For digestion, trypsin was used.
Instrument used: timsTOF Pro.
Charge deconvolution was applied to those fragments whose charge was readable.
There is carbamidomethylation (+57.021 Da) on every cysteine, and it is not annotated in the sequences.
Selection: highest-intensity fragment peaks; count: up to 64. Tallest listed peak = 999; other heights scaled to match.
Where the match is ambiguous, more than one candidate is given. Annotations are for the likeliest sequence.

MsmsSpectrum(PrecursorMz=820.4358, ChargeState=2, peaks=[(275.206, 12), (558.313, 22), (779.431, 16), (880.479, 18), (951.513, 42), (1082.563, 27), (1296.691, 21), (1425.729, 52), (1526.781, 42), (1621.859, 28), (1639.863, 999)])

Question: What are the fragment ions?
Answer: y2 = 275.206, y6 = 779.431, y7 = 880.479, y8 = 951.513, y9 = 1082.563, y10 = 1296.691, y11 = 1425.729, y12 = 1526.781, b4 = 558.313, prec = 1639.863

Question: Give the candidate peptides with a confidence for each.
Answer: ITEK(hib)MATFEIDKK - fairly high